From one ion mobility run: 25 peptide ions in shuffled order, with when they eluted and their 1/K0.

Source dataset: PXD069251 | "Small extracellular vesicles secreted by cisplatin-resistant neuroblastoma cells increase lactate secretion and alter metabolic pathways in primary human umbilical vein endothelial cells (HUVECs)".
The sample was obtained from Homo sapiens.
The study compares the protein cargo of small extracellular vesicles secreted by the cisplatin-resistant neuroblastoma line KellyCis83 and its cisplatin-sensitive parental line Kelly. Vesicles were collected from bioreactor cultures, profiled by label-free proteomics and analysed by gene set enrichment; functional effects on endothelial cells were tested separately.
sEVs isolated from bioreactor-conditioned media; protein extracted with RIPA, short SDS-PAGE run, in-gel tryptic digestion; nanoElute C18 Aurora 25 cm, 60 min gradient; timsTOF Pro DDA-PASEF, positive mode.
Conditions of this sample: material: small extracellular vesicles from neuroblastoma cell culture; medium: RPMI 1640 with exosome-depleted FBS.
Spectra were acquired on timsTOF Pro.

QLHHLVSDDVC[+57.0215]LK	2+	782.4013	18.8	1.065
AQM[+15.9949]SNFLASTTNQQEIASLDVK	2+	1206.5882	37.9	1.259
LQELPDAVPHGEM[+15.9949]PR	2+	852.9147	22.7	1.085
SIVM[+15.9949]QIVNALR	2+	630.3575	48.6	0.919
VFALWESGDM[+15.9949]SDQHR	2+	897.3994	30.9	1.109
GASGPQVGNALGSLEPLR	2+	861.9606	38.0	1.103
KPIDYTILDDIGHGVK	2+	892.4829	35.7	1.149
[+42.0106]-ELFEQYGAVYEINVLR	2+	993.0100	55.9	1.173
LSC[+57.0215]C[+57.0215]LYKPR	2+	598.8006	14.9	0.948
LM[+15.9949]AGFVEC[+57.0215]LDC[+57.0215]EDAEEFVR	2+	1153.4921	44.4	1.218
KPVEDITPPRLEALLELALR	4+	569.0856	54.0	0.863
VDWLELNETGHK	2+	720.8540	30.5	1.011
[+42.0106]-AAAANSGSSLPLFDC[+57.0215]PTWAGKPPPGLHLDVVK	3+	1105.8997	49.8	1.114
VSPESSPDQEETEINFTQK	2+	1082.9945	27.2	1.171
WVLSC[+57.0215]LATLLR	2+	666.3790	56.8	0.962
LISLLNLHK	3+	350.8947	32.4	0.718
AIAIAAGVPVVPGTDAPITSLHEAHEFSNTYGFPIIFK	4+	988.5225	53.8	1.164
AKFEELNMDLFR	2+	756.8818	39.3	1.034
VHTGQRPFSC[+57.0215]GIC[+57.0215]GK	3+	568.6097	12.6	0.810
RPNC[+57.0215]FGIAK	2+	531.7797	12.5	0.876
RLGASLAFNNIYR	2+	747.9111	30.9	1.031
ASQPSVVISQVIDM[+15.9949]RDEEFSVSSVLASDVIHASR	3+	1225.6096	52.3	1.389
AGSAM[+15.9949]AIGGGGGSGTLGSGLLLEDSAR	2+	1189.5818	38.1	1.263
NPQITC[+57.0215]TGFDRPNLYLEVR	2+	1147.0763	36.7	1.248
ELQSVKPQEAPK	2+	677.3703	11.6	1.025